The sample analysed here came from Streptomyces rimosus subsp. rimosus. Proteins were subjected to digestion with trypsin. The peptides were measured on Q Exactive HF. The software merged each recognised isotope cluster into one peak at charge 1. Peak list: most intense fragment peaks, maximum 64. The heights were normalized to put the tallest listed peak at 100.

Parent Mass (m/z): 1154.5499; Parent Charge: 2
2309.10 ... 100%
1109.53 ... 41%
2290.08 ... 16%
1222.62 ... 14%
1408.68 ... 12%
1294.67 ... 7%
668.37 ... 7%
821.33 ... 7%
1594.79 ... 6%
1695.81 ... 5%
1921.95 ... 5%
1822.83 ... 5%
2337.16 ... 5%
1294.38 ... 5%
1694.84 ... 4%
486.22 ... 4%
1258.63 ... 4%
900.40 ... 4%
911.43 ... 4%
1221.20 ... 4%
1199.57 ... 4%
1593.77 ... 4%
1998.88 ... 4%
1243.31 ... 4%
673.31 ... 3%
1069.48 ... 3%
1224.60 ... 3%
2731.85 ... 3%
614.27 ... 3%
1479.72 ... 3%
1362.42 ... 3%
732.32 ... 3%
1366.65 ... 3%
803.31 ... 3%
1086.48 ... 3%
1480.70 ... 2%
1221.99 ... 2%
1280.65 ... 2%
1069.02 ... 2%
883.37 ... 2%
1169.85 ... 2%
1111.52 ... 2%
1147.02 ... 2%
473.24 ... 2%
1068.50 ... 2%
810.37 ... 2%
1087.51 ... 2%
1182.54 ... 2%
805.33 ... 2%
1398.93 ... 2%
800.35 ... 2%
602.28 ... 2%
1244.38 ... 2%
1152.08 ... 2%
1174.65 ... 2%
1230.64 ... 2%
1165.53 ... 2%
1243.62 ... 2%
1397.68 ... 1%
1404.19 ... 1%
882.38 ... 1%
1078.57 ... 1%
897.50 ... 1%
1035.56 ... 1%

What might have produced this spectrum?
GDVDVQTNAWLPTTHAEYYK (0.99)

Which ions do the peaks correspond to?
{"473.24": "y3", "486.22": "b5", "602.28": "y4", "614.27": "b6", "673.31": "y5", "810.37": "y6", "882.38": "b9-H2O", "883.37": "b9-NH3", "900.40": "b9", "911.43": "y7", "1069.48": "b10-NH3", "1086.48": "b10", "1109.53": "y9", "1182.54": "b11-NH3", "1199.57": "b11", "1222.62": "y10", "1397.68": "b13", "1408.68": "y11", "1479.72": "y12", "1480.70": "b14-H2O", "1593.77": "y13", "1594.79": "y13 isotope", "1694.84": "y14", "1921.95": "y16", "1998.88": "b18"}

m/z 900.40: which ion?
m/z 900.40 is identified as b9, representing the first 9 residues (GDVDVQTNA), charge 1+.

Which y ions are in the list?
y3, y4, y5, y6, y7, y9, y10, y11, y12, y13, y14 and y16.

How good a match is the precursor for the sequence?
A theoretical m/z of 1154.5477 puts the error at +1.9 ppm.